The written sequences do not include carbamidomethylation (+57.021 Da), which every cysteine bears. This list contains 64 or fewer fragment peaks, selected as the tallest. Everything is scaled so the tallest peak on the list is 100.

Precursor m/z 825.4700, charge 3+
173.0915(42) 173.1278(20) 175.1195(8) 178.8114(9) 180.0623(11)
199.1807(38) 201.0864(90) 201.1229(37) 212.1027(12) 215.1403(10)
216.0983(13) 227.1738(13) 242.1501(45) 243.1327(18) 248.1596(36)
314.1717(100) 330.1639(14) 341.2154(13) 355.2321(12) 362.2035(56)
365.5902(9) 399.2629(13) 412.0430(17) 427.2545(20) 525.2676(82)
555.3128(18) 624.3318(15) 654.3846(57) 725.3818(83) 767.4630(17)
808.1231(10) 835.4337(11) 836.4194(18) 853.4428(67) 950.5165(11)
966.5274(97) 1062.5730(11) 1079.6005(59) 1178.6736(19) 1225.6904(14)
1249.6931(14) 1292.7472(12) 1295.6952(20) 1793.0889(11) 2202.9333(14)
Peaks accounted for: 173.0915 a2, 173.1278 internal SL-CO, 199.1807 internal LL-CO, 201.0864 b2, 201.1229 internal SL, 215.1403 internal EL-CO, 216.0983 internal QS, 227.1738 internal LL, 242.1501 internal LQ, 243.1327 internal EL, 248.1596 y2, 314.1717 b3, 330.1639 internal SLE, 341.2154 internal LQV, 355.2321 internal LLQ, 362.2035 y3, 399.2629 a4, 427.2545 b4, 525.2676 y4, 555.3128 b5, 624.3318 y5, 654.3846 b6, 725.3818 y6, 767.4630 b7, 835.4337 y7-H2O, 836.4194 y7-NH3, 853.4428 y7, 966.5274 y8, 1062.5730 y9-NH3, 1079.6005 y9, 1178.6736 y10, 1249.6931 y11, 1295.6952 b12
Call: AELLQVLQSLEAVLIQTVYNTK isolated at M+1 (0.90)
Calculated monoisotopic mass: 2472.3839 Da
Intensity explained: 89%
Source protein: Basement membrane-specific heparan sulfate proteoglycan core protein (HSPG2, P98160)
Residues: 680-701
Protein's organism: Homo sapiens
Observed mass: 2473.388 Da (M+1 peak)
Order not shown by the fragments: A1-E2, Q8-E11, T21-K22

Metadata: Sample source (organism): Homo sapiens. Conditions of this sample: material: cell line; strain: COV318. The digesting enzyme was trypsin. The spectra were recorded with HCD fragmentation.